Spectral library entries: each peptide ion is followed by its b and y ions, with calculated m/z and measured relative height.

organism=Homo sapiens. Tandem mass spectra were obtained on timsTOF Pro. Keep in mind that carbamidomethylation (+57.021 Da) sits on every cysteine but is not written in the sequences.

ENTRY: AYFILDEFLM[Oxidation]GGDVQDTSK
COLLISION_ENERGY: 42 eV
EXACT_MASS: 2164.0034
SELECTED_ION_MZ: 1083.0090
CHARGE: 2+
235.108:75.15 <b2>
335.193:53.52 <y3>
382.176:84.08 <b3>
450.219:38.21 <y4>
495.260:89.16 <b4>
578.278:35.67 <y5>
608.344:33.13 <b5>
677.346:31.84 <y6>
723.371:49.05 <b6>
792.373:45.85 <y7>
849.395:49.68 <y8>
852.414:62.40 <b7>
906.416:53.52 <y9>
999.482:100.00 <b8>
1053.452:39.50 <y10>
1112.566:52.25 <b9>
1166.536:26.12 <y11>
1259.602:43.31 <b10>
1442.647:24.84 <y13>
1587.740:11.46 <b14>

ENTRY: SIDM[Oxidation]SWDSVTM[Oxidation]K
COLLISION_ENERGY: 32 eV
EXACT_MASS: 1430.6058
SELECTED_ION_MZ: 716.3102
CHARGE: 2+
294.148:47.51 <y2>
316.150:29.17 <b3>
395.196:46.66 <y3>
463.186:76.66 <b4>
494.264:70.02 <y4>
550.218:64.99 <b5>
581.296:100.00 <y5>
696.323:87.50 <y6>
736.297:67.48 <b6>
851.324:89.16 <b7>
882.403:52.49 <y7>
969.435:85.01 <y8>
1116.470:93.31 <y9>
1231.497:41.67 <y10>

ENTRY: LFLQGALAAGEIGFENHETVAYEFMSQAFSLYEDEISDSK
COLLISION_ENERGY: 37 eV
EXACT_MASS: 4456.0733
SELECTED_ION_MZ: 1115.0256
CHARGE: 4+
349.172:67.24 <y3>
436.204:91.80 <y4>
502.302:22.95 <b4>
549.288:99.17 <y5>
630.361:70.51 <b6>
678.330:47.53 <y6>
743.445:36.06 <b7>
793.357:100.00 <y7>
885.519:59.03 <b9>
922.400:85.25 <y8>
925.412:82.76 <y16^2+>
1085.052:49.17 <b21^2+>
1085.463:58.20 <y9>
1166.584:71.29 <b22^2+>
1184.667:8.20 <b12>
1432.648:8.20 <y12>
1477.705:17.21 <b27^2+>

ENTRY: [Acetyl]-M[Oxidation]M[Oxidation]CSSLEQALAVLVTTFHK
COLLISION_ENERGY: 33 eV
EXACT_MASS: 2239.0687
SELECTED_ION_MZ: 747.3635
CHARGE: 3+
337.089:100.00 <b2>
423.248:79.98 <y7^2+>
431.240:70.02 <y3>
497.119:63.13 <b3>
508.300:83.11 <y9^2+>
564.842:48.12 <y10^2+>
633.336:20.63 <y5>
664.390:65.62 <y12^2+>
732.404:63.13 <y6>
784.267:58.74 <b6>
845.488:32.50 <y7>
913.310:53.12 <b7>
944.556:71.24 <y8>
952.501:32.50 <y17^2+>
1015.594:38.13 <y9>